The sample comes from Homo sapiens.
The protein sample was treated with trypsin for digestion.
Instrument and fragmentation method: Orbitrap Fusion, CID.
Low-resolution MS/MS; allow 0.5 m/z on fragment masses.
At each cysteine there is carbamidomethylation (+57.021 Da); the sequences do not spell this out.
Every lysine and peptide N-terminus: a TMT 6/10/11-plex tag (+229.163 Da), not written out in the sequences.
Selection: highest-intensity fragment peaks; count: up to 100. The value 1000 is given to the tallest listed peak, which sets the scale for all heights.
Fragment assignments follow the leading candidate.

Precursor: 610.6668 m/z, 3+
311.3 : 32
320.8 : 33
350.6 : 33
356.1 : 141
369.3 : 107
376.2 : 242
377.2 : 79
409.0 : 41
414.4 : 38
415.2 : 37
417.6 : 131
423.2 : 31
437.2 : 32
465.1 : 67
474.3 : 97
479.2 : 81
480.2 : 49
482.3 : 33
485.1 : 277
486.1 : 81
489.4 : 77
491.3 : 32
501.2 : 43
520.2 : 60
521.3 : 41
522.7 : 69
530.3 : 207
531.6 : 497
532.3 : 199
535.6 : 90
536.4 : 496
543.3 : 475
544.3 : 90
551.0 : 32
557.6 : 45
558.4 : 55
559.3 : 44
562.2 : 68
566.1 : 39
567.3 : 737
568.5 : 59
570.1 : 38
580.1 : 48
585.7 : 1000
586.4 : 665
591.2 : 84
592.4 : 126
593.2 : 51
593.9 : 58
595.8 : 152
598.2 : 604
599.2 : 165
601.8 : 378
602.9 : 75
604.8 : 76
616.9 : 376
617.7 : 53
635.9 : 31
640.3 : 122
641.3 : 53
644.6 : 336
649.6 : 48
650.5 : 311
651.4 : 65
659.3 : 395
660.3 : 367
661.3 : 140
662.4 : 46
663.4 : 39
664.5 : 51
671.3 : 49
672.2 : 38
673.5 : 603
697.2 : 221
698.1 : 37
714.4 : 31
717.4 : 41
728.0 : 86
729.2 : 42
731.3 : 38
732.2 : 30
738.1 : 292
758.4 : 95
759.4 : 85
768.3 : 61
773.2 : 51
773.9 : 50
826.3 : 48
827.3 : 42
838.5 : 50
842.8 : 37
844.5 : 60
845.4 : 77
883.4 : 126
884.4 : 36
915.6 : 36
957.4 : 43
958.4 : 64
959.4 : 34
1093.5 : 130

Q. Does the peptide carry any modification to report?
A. No.

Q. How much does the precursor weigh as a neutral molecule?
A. 1828.979 Da, which is the difference m/z − 1.00728 multiplied by 3.

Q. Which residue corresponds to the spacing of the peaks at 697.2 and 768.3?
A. Measured gap 71.1 versus residue mass 71.0: a match to alanine (A).

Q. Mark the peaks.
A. [(356.1, "y3"), (485.1, "y4"), (598.2, "y5"), (697.2, "y6"), (768.3, "y7"), (883.4, "y8"), (1093.5, "y10"), (595.8, "y11^2"), (644.6, "y12^2"), (543.3, "b3"), (640.3, "b4"), (369.3, "b5^2"), (474.3, "b7^2"), (531.6, "b8^2"), (567.3, "b9^2"), (616.9, "b10^2"), (673.5, "b11^2"), (738.1, "b12^2"), (486.1, "y4 iso1"), (544.3, "b3 iso1"), (599.2, "y5 iso1"), (641.3, "b4 iso1"), (698.1, "y6 iso1"), (884.4, "y8 iso1")]

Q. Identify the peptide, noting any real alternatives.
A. AIEPPPLDAVIEAEH - confident, 99%

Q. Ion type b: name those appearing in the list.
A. b3, b4, b5, b7, b8, b9, b10, b11 and b12.

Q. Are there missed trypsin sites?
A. No.

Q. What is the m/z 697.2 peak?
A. m/z 697.2 represents y6, namely the last 6 residues (VIEAEH), charge 1+.

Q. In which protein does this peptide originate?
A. ATP-dependent RNA helicase A (DHX9, Q08211), residues 820 to 834.